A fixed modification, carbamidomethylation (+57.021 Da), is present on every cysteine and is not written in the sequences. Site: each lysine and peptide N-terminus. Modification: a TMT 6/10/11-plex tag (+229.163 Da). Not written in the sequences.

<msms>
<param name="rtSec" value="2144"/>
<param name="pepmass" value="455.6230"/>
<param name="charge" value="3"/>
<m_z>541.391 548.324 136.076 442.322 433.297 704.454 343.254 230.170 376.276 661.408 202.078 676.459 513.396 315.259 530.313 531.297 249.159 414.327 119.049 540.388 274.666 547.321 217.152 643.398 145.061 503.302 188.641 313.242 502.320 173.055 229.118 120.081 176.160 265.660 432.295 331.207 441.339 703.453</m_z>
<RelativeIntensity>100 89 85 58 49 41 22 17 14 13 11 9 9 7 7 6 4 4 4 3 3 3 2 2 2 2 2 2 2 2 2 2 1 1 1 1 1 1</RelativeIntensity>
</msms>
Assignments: 376.276 y1 +K, 188.641 y1++, 433.297 y2 +G, 217.152 y2++, 548.324 y3 +N(+0.98), 274.666 y3++, 661.408 y4 +L, 331.207 y4++, 343.254 b1 +I, 442.322 b2 +V, 541.391 b3 +V, 704.454 b4 +Y, 530.313 y3-H2O, 531.297 y3-NH3, 643.398 y4-H2O, 315.259 a1, 414.327 a2, 513.396 a3, 676.459 a4, 145.061 int N(+0.98)G-CO, 173.055 int N(+0.98)G, 229.118 int LN(+0.98), 136.076 Imm-Y, 230.170 intact tag
Likeliest peptide: IVVYLN(+0.98)GK
Assignment confidence: almost certain, 99%
Modifications: deamidation on N6
Formula: C59[13C]8H111N11[15N]2O16
Share of listed intensity explained: 93%
Bond coverage: 7 of 7
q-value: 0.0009
Precursor neutral mass: 1363.847 Da
Residues the ladder does not order: none

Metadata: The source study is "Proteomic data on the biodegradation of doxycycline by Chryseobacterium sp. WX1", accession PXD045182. The biological source of the sample is Chryseobacterium sp. P567. Recorded for this sample: strain: WX1; material: cells; time: 24 h; medium: doxycycline degradation medium. Digestion enzyme: trypsin. Spectra were recorded on Orbitrap Exploris 480 using HCD fragmentation.